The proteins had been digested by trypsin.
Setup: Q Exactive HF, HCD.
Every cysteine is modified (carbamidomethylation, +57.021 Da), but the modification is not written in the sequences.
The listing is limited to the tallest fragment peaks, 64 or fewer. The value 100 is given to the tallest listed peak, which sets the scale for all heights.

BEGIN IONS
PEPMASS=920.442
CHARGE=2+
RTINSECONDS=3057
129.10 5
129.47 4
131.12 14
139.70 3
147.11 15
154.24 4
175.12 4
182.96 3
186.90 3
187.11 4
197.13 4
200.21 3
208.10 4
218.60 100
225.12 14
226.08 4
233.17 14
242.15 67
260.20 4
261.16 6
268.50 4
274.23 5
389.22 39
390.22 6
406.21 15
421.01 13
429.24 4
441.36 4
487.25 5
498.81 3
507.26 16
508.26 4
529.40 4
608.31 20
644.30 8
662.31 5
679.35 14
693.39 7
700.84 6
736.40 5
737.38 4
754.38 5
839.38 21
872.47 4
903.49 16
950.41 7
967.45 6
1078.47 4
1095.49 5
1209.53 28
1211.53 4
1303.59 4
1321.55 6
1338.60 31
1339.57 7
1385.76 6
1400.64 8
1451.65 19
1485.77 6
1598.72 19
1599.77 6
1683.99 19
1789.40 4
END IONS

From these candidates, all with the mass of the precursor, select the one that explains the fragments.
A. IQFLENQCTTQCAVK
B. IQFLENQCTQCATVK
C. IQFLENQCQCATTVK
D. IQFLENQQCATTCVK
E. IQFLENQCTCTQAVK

IQFLENQQCATTCVK, option D.

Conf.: very strong, 99%
Assigned peaks: 129.10 is y1-H2O, 147.11 is y1, 225.12 is b2-NH3, 233.17 is int. FL-CO, 242.15 is b2, 261.16 is int. FL, 389.22 is b3, 406.21 is y3, 507.26 is y4, 608.31 is y5, 662.31 is y6-NH3, 679.35 is y6, 839.38 is y7, 950.41 is y8-NH3, 967.45 is y8, 1078.47 is y9-NH3, 1095.49 is y9, 1209.53 is y10, 1321.55 is y11-NH3, 1451.65 is y12, 1598.72 is y13